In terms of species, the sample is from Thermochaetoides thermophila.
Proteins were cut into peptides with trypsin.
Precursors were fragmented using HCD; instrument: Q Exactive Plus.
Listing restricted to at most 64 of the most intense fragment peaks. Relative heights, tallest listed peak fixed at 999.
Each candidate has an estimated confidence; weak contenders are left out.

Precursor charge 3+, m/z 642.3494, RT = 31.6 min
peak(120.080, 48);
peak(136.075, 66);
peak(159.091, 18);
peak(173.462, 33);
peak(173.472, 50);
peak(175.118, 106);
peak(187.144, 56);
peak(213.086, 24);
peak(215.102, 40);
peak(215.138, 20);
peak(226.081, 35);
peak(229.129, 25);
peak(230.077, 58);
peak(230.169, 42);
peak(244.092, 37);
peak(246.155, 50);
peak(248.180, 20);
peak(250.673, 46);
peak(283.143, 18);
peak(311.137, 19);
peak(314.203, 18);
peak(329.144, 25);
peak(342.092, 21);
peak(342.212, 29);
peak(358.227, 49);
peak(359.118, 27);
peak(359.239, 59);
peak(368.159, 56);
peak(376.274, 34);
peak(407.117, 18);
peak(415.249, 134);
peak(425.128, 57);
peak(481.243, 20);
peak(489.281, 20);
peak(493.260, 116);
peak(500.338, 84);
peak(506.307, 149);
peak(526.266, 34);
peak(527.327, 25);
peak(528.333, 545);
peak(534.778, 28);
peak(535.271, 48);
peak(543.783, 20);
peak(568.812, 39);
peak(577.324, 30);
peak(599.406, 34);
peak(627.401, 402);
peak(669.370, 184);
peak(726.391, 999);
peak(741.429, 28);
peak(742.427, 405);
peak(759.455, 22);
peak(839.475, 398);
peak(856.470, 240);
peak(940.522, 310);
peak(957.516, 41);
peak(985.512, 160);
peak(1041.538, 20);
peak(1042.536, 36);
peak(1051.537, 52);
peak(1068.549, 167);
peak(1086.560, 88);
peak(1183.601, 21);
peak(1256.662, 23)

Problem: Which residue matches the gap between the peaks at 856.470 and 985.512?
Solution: The separation is 129.042, consistent with glutamate (E) at residue mass 129.043.

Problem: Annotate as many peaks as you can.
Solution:
ion	m/z
Imm-F	120.080
Imm-Y	136.075
y1	175.118
int TL-CO	187.144
int VD	215.102
int TL	215.138
int NE-H2O	226.081
y2-NH3	229.129
int DN	230.077
cleaved tag	230.169
int NE	244.092
y2	246.155
int YF-CO	283.143
int YF	311.137
int VDN	329.144
y3-NH3	342.212
b1	358.227
int DNE	359.118
y3	359.239
int GYF	368.159
b2	415.249
int LGYF	481.243
y4-NH3	489.281
a3	500.338
y4	506.307
b3	528.333
a4	599.406
b4	627.401
y5	669.370
y6	726.391
b5	742.427
y7	839.475
b6	856.470
y8	940.522
a7	957.516
b7	985.512
b8-H2O	1068.549
b8	1086.560
y10	1183.601
b10	1256.662

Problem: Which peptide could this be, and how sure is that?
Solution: [TMT6plex]-QGIVDNETLGYFLAR, confident, 99%

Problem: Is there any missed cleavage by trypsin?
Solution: Missed sites: 0.

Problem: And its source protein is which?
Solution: glycine--tRNA ligase (CTHT_0023340, G0S4S3, Chaetomium thermophilum), residues 322 to 336.

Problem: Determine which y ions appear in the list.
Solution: y1, y2, y3, y4, y5, y6, y7, y8 and y10.